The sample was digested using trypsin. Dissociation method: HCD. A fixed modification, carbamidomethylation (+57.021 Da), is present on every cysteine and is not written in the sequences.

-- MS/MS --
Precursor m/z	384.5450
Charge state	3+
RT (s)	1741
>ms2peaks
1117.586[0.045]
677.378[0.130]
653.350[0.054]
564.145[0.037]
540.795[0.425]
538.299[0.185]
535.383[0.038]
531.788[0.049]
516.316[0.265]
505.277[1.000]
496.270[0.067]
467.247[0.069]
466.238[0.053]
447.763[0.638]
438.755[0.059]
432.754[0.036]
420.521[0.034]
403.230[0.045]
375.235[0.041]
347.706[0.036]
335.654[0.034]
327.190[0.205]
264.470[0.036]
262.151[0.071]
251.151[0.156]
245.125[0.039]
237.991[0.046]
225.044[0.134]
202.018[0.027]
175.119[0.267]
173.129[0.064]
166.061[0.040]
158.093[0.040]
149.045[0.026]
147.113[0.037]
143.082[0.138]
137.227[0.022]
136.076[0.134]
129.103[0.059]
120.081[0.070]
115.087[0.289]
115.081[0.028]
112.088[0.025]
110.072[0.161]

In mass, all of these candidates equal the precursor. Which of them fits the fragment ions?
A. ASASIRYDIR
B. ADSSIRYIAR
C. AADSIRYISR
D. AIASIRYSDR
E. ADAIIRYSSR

C, namely AADSIRYISR. The number of matched b and y ions is 3 for A, 2 for B, 9 for C, 2 for D and 4 for E.

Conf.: 0.99
Ion assignments: {"y8++": 505.28, "y7++": 447.76, "y9++": 540.80, "a2": 115.09, "y1": 175.12, "y4": 538.30, "b2": 143.08, "Imm-Y": 136.08, "y5-NH3": 677.38, "y2": 262.15, "y8-H2O++": 496.27, "y7-H2O++": 438.76, "y9-H2O++": 531.79, "y3": 375.24, "y1-NH3": 158.09, "y2-NH3": 245.13, "y5++": 347.71, "Imm-R-NH3": 112.09}